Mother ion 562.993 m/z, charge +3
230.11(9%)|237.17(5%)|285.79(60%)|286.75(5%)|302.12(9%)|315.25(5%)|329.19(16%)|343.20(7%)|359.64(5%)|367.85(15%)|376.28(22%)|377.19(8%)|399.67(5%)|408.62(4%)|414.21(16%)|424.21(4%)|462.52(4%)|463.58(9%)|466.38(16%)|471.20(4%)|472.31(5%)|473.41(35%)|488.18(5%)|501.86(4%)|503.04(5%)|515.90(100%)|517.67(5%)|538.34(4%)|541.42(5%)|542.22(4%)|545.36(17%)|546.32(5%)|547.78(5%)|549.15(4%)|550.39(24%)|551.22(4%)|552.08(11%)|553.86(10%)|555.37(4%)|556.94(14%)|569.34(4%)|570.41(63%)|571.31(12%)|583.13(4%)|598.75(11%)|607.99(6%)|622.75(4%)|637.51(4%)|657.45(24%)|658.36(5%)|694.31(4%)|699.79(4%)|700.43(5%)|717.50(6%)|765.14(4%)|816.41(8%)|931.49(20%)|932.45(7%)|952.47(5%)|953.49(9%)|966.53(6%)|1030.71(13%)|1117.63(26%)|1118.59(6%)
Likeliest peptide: (+229.16)-SIEASVDVSPPK(+229.16)
P(correct): 99%
Elemental formula: C69[13C]8H129N15[15N]2O24 | Calculated mass: 1685.9605 Da | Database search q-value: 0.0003 | Organism: Homo sapiens | Precursor neutral mass: 1685.957 Da | Order not shown by the fragments: S1-S5
Ion assignments: y1 376.28 | y2 473.41 | y2++ 237.17 | y3 570.41 | y3++ 285.79 | y4 657.45 | y4++ 329.19 | b5 717.50 | b6 816.41 | b7 931.49 | b7++ 466.38 | b8 1030.71 | b8++ 515.90 | b9 1117.63 | b10++ 607.99 | b3-H2O 541.42 | b9-H2O++ 550.39 | y1 M+1 377.19 | y3 M+1 571.31 | y4 M+1 658.36 | b7 M+1 932.45 | b9 M+1 1118.59

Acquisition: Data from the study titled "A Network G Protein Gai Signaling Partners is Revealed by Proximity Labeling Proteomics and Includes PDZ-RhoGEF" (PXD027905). The sample comes from Homo sapiens. Proteins were subjected to digestion with trypsin. Fragmentation: CID; instrument: Orbitrap Fusion. Low-resolution MS/MS; allow 0.5 m/z on fragment masses.